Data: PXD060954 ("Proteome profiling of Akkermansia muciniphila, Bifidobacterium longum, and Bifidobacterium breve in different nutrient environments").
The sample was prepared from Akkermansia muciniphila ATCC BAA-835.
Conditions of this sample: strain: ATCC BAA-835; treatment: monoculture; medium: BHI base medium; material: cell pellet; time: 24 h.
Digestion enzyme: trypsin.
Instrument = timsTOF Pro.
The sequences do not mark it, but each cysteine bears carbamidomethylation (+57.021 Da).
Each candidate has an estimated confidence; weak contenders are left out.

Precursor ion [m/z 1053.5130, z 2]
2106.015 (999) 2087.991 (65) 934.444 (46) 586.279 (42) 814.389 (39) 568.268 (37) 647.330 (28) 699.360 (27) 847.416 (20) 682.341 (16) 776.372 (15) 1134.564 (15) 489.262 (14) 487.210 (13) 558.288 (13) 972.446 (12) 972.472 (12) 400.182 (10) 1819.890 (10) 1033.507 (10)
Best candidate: LGDNSVLDGTTVSAESADLNK
Confidence: firm, 99%
Runners-up: -
Mods: none
Calculated monoisotopic mass: 2105.0124 Da
Precursor mass error: -0.5 ppm
Bond coverage: 12 of 20
Taxon: Akkermansia muciniphila
Specificity: one end was not made by the enzyme
Residues whose order the peaks leave open: L1-N4, G9-T10, S16-A17, D18-K21
Peak labels:
2106.015 (999)[precursor] 2087.991 (65)[?] 934.444 (46)[y9] 586.279 (42)[b6] 814.389 (39)[b8] 568.268 (37)[b6-18] 647.330 (28)[y6] 699.360 (27)[b7] 847.416 (20)[y8] 682.341 (16)[b7-17] 776.372 (15)[y7] 1134.564 (15)[y11] 489.262 (14)[y4] 487.210 (13)[b5] 558.288 (13)[a6] 972.446 (12)[?] 972.472 (12)[b10] 400.182 (10)[b4] 1819.890 (10)[?] 1033.507 (10)[y10]